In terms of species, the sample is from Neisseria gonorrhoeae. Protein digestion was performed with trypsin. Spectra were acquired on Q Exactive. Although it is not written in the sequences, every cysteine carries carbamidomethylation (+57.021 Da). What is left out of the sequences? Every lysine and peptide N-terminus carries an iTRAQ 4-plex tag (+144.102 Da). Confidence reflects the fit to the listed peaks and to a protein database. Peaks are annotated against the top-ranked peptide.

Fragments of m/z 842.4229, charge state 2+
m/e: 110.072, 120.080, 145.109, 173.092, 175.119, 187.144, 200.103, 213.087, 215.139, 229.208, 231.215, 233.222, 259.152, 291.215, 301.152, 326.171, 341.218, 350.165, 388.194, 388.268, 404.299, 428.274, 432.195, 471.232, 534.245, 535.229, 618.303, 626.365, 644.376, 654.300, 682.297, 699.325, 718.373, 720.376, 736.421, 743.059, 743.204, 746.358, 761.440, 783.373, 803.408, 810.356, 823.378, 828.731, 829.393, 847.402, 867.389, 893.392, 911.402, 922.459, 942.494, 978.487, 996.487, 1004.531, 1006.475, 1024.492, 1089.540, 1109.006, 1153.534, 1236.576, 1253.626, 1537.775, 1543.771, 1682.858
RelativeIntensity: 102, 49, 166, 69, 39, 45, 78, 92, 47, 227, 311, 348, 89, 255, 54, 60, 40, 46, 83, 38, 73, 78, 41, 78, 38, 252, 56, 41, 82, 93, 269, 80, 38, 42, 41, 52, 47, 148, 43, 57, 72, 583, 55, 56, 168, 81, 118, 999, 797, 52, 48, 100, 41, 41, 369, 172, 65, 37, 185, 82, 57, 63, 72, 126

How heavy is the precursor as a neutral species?
Taking the proton mass 1.00728 off the m/z and then multiplying by 2 gives 1682.831 Da.

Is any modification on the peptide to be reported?
Yes, the peptide bears oxidation on M3.

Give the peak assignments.
F immonium 120.08 | cleaved tag 145.11 | int. TA 173.09 | int. TI-CO 187.14 | int. AQ 200.10 | int. TI 215.14 | b1 259.15 | int. TAQ 301.15 | y3-H2O 341.22 | b2 388.19 | b3-CH4SO 471.23 | b3 535.23 | b4-CH4SO 618.30 | a4 654.30 | b4 682.30 | b5-CH4SO 746.36 | b5 810.36 | b6-CH4SO 847.40 | b6-H2O 893.39 | b6 911.40 | a7 996.49 | b7-H2O 1006.48 | b7 1024.49 | b8 1153.53 | b9-H2O 1236.58

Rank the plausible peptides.
NEM(+15.99)FQTIETAQIV
Reliability: almost certain, 99%